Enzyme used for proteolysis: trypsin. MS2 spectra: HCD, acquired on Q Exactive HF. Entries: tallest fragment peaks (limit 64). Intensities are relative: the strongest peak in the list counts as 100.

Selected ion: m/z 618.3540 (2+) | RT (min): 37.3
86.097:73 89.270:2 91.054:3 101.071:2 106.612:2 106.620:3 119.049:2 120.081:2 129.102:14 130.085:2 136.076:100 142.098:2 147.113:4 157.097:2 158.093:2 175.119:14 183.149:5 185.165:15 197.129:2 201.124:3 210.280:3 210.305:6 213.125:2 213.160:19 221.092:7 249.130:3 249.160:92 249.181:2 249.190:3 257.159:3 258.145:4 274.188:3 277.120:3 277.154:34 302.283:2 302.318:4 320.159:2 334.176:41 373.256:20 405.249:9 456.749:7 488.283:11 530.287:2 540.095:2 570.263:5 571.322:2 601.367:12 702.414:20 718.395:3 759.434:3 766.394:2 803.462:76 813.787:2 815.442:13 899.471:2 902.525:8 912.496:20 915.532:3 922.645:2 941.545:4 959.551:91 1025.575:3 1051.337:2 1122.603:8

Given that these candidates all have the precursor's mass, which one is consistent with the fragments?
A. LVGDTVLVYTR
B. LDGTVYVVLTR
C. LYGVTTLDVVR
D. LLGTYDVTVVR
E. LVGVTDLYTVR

Choose C, LYGVTTLDVVR.

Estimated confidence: high, 99%
Fragment matches:
  175.119 y1
  274.188 y2
  373.256 y3
  488.283 y4
  601.367 y5
  702.414 y6
  803.462 y7
  902.525 y8
  959.551 y9
  277.154 b2
  334.176 b3
  158.093 y1-NH3
  257.159 y2-NH3
  941.545 y9-H2O
  249.160 a2
  129.102 internal GV-CO
  157.097 internal GV
  201.124 internal VT
  221.092 internal YG
  258.145 internal GVT
  320.159 internal YGV
  86.097 imm(L/I)
  136.076 imm(Y)